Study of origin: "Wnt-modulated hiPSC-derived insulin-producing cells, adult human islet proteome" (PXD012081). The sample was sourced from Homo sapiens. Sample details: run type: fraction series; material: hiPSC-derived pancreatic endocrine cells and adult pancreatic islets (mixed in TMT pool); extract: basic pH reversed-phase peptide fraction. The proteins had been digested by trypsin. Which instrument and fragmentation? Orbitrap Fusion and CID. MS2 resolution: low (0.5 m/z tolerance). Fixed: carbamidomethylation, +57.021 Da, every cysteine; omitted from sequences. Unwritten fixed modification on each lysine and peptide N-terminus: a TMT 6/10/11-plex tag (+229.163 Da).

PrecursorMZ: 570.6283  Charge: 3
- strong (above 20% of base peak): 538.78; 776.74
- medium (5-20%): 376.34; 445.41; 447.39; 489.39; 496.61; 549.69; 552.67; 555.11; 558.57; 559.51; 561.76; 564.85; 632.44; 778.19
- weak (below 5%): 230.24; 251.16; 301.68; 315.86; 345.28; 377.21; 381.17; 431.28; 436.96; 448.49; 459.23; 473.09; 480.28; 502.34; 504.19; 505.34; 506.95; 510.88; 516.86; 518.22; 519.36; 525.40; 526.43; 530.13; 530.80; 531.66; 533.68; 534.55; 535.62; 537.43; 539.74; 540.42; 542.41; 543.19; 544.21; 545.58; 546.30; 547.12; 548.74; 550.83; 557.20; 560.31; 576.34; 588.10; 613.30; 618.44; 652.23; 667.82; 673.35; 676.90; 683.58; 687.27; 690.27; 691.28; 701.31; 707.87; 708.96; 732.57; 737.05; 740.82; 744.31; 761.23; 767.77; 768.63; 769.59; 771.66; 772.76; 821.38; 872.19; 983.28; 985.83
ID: DREMQMNEAK (confidence 99%)
Modified residues: only the fixed ones; Error: -0.7 ppm; Matched intensity: 16%; Bond coverage: 5 of 9; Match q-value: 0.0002; Taxon: Homo sapiens
Assignments:
| m/z | ion |
|---|---|
| 564.85 | p-H2O+++ |
| 447.39 | y(2) |
| 632.44 | b(8)++ |
| 376.34 | y(1) |
| 445.41 | b(5)++ |
| 683.58 | y(9)++ |
| 667.82 | b(9)++ |
| 821.38 | y(5) |
| 510.88 | b(6)++ |
| 345.28 | b(1) |
| 448.49 | y(2) isotope |
| 377.21 | y(1) isotope |